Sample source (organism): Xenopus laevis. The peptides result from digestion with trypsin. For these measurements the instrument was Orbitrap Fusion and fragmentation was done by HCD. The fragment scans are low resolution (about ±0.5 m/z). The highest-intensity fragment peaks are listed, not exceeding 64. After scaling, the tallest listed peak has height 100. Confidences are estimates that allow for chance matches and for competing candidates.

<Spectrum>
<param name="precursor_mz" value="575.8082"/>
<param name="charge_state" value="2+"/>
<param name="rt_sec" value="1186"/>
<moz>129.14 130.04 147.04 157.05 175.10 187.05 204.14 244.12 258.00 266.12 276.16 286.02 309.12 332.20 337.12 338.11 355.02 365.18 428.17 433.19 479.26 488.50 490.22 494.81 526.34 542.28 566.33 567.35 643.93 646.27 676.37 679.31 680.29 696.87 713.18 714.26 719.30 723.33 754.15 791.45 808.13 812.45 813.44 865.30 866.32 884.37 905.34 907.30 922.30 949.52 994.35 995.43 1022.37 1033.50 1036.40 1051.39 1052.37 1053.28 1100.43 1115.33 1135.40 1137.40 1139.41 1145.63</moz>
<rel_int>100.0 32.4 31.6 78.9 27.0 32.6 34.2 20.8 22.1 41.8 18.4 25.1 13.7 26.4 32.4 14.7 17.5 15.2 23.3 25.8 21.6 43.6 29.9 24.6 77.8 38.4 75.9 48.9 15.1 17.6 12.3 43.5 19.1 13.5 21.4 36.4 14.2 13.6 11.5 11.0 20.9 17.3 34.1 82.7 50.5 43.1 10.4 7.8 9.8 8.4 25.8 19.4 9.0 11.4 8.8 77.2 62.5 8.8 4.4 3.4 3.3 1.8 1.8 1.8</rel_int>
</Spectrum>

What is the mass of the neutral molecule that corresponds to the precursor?
(m/z − 1.00728) × 2 = 1149.602 Da.

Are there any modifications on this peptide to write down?
Negative.

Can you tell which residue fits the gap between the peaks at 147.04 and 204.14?
It works out to 57.10, which fits glycine (G) (residue mass 57.02).

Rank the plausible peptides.
* VGEGELSFKGK, probability 0.99

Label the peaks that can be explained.
a2 or y1-H2O = 129.14, y8 = 865.30, b2 = 157.05, y10++ = 526.34, y10 = 1051.39, y5 = 566.33, y10 13C = 1052.37, y8 13C = 866.32, y6 = 679.31, y2 = 204.14, y1 = 147.04, y3 = 332.20, y9 = 994.35, y8++ = 433.19, b3 = 286.02, a3 = 258.00, y4 = 479.26, y9 13C = 995.43, y6 13C = 680.29, y10-H2O = 1033.50, y7-NH3 or a8 = 791.45

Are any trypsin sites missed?
It contains 1, located after K9.